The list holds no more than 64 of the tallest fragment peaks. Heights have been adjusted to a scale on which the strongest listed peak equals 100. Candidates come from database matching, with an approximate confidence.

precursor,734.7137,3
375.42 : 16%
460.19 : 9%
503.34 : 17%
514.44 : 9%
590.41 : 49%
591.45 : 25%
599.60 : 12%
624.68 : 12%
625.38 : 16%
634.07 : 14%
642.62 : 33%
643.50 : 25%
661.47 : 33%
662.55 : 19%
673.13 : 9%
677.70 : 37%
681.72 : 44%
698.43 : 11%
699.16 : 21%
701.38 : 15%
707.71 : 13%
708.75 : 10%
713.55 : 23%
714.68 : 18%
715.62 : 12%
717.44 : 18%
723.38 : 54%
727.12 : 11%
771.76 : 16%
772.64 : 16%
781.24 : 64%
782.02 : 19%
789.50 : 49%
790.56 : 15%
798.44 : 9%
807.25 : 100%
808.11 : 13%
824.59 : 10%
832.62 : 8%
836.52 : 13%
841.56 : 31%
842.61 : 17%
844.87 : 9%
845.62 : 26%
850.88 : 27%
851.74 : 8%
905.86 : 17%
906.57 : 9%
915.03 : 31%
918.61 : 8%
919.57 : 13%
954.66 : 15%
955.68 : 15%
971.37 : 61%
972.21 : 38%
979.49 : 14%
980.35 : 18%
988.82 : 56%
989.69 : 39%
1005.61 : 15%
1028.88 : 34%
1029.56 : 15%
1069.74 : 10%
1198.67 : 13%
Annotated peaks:
y3	375.42
y4	503.34
b5	514.44
y5	590.41
y5 13C	591.45
b11^2+	599.60
b12-H2O^2+	634.07
b6 or b12^2+	642.62
y6	661.47
y12^2+	681.72
b13-H2O^2+	698.43
b13^2+	707.71
b7	713.55
b14^2+	771.76
y14^2+	781.24
y7	789.50
y7 13C	790.56
b15^2+	807.25
b8-NH3	824.59
b8	841.56
b8 13C	842.61
y8	918.61
b9	954.66
b18^2+	971.37
y18^2+	988.82
y9	1005.61
b19^2+	1028.88
b10	1069.74
Peptide matches: {"LISSLQAQLDQSEQASQLDK": "firm"}
PTMs: none
Monoisotopic mass: 2201.1176 Da
Intensity explained: 55%
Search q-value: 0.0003
From protein: Golgb1 protein (Golgb1, B2RWW2)
Residues: 161-180
Organism: Mus musculus
Observed mass: 2201.119 Da
Residues the ladder does not order: S3-L5

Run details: Organism(s): Mus musculus. The sample: run type: fraction series; material: brain; extract: whole proteome, in-gel tryptic digest; fraction: 1. The digestion used trypsin. The instrument was LTQ Orbitrap, and the fragmentation method was CID. Fragment masses are of low resolution, good to about 0.5 m/z.